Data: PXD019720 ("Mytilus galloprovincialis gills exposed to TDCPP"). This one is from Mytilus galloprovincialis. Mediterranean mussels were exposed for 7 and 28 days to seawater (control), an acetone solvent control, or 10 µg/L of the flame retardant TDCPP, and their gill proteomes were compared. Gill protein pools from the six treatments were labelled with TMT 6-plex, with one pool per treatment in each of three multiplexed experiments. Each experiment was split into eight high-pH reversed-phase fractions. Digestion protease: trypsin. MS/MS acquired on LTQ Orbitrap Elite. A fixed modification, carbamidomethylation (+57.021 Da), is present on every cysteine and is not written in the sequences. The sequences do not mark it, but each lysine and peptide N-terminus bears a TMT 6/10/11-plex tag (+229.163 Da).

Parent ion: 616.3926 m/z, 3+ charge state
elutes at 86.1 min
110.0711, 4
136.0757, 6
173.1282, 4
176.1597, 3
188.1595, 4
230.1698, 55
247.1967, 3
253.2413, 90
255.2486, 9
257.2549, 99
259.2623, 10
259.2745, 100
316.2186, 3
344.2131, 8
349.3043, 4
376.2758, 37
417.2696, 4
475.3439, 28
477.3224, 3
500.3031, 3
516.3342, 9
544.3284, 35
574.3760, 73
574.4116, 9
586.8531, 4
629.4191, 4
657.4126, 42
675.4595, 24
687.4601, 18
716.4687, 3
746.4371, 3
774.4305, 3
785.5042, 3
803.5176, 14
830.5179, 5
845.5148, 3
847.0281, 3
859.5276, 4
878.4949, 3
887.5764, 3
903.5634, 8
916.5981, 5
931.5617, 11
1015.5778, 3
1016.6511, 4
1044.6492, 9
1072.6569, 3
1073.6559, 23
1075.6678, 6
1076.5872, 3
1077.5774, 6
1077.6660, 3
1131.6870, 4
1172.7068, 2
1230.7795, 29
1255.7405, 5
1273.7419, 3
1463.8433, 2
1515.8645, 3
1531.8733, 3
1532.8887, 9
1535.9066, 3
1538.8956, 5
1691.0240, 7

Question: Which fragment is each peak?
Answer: [(230.1698, "whole tag"), (376.2758, "y1"), (475.3439, "y2"), (675.4595, "y4"), (803.5176, "y5"), (931.5617, "b4"), (574.4116, "y3"), (1044.6492, "b5"), (903.5634, "a4"), (1255.7405, "b7-H2O"), (916.5981, "y6"), (830.5179, "b3"), (1131.6870, "y8"), (1016.6511, "a5"), (586.8531, "b6^2"), (716.4687, "b2"), (1273.7419, "b7"), (785.5042, "y5-H2O"), (1172.7068, "b6")]

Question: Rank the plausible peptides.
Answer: KENTLQTVVK
ID confidence: 99%
Could also be: none close
Probably mixed in: NTVIPTK [z=2] - y2 477.3224, b3 544.3284, y3 574.3760, b4 657.4126, y4 687.4601, y6 887.5764